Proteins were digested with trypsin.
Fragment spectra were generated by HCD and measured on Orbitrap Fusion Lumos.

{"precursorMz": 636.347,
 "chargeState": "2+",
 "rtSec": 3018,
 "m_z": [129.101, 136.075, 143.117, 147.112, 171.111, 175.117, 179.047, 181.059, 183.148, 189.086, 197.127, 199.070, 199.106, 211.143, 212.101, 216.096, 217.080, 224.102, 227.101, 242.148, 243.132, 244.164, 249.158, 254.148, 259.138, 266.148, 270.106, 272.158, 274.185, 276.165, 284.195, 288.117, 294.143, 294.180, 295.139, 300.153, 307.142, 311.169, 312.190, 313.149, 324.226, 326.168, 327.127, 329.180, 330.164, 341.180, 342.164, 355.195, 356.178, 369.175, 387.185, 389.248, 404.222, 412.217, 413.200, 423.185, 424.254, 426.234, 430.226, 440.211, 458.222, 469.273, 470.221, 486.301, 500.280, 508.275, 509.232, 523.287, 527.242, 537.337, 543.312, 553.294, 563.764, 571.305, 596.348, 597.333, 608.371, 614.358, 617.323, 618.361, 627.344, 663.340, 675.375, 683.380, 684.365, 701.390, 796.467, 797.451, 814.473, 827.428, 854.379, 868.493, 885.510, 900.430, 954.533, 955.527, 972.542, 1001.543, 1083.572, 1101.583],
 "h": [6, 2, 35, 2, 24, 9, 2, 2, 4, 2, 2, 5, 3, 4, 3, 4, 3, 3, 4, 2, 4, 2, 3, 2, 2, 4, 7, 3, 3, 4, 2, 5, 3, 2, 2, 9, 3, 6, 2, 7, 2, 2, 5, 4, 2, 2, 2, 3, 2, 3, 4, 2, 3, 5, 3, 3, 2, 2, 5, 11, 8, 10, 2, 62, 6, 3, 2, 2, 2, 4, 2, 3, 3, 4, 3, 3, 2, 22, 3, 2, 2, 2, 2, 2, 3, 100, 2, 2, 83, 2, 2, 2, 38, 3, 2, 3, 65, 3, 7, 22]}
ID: GLESALSQPLTR 99%
Chemical formula: C54H94N16O19; Calculated monoisotopic mass: 1270.6881 Da; Matched intensity: 82%
Fragment ions: 175.117 -> y1, 276.165 -> y2, 389.248 -> y3, 486.301 -> y4, 614.358 -> y5, 701.390 -> y6, 814.473 -> y7, 885.510 -> y8, 972.542 -> y9, 1101.583 -> y10, 171.111 -> b2, 300.153 -> b3, 387.185 -> b4, 458.222 -> b5, 571.305 -> b6, 259.138 -> y2-NH3, 469.273 -> y4-NH3, 596.348 -> y5-H2O, 597.333 -> y5-NH3, 683.380 -> y6-H2O, 684.365 -> y6-NH3, 796.467 -> y7-H2O, 797.451 -> y7-NH3, 954.533 -> y9-H2O, 1083.572 -> y10-H2O, 369.175 -> b4-H2O, 440.211 -> b5-H2O, 553.294 -> b6-H2O, 143.117 -> a2, 272.158 -> a3, 430.226 -> a5, 543.312 -> a6, 627.344 -> prec-H2O^2+, 183.148 -> PL-CO internal, 189.086 -> ES-CO internal, 199.070 -> ES-H2O internal, 211.143 -> PL internal, 216.096 -> SQ internal, 217.080 -> ES internal, 243.132 -> LE internal, 270.106 -> ESA-H2O internal, 288.117 -> ESA internal, 294.180 -> PLT-H2O internal, 295.139 -> SQP-H2O internal, 311.169 -> LSQ-H2O internal, 312.190 -> PLT internal, 313.149 -> SQP internal, 329.180 -> LSQ internal, 330.164 -> LES internal, 426.234 -> LSQP internal